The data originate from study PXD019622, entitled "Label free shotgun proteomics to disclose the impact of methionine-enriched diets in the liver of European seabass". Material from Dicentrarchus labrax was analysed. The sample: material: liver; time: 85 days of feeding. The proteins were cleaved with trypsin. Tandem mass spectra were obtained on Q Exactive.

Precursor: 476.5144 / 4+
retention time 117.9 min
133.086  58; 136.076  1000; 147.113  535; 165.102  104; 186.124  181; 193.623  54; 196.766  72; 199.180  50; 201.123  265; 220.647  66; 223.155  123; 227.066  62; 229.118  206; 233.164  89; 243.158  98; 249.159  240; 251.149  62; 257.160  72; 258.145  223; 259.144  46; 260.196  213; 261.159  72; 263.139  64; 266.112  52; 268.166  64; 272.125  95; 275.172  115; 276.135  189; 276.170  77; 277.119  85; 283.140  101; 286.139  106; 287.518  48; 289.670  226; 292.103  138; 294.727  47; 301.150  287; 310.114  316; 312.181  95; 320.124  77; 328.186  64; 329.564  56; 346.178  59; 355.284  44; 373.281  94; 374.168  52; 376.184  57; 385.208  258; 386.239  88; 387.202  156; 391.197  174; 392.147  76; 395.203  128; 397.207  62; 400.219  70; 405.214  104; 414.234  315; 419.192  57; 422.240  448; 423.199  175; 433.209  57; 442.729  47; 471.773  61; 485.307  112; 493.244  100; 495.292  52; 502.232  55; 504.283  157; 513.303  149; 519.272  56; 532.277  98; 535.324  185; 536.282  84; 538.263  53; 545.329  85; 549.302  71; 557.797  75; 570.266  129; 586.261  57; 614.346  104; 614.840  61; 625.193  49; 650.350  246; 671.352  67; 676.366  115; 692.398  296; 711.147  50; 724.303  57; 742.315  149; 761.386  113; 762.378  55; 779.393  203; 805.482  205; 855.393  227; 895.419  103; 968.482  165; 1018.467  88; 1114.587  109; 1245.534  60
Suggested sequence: GKDIVYIGDHIFGDILK - 0.99
Elemental formula: C89H139N21O25
Theoretical neutral mass: 1902.0251 Da
Mass error: +1.8 ppm
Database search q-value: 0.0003
From protein: 5'-nucleotidase, cytosolic IIb (nt5c2b, A0A8C4IGP8)
Observed mass: 1902.028 Da
Identified fragments: Y immonium (136.076), y1 (147.113), b2 (186.124), y2 (260.196), b3-H2O (283.140), IGD internal (286.139), b3 (301.150), GDH internal (310.114), FGD internal (320.124), DIV internal (328.186), y3 (373.281), a4 (386.239), b4-NH3 (397.207), b4 (414.234), IGDH internal (423.199), IFGD internal (433.209), y8++ (471.773), a5 (485.307), b5-H2O (495.292), b5 (513.303), y5 (545.329), y10++ (557.797), y11++ (614.346), b12-NH3++ (671.352), b6 (676.366), y6 (692.398), y7 (805.482), y10 (1114.587)